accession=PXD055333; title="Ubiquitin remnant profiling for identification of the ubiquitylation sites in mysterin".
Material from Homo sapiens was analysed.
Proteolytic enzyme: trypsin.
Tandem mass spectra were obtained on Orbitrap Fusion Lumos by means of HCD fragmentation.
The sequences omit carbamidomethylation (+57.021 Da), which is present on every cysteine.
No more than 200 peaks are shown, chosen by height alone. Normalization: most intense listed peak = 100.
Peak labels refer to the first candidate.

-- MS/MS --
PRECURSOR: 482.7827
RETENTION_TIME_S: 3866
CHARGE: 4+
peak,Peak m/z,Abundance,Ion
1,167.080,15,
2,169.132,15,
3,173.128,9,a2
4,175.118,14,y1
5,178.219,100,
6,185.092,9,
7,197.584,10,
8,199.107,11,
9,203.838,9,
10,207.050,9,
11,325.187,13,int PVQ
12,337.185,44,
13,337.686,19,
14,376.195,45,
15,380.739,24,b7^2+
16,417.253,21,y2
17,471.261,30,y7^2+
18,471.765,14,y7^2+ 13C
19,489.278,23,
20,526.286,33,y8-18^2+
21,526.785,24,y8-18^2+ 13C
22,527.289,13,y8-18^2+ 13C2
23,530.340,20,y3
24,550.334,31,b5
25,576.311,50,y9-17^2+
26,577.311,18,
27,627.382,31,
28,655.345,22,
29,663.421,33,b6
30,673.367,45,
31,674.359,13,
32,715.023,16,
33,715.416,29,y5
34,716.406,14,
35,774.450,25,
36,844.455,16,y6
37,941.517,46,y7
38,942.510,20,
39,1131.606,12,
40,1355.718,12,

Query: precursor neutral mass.
1927.102 Da [(m/z − 1.00728) × 4].

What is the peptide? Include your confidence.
{"ISHLVLPVQPENALK[GG]R": "near certain"}

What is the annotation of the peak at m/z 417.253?
m/z 417.253 is assigned as y2, that is, the last 2 residues (KR), charge 1+.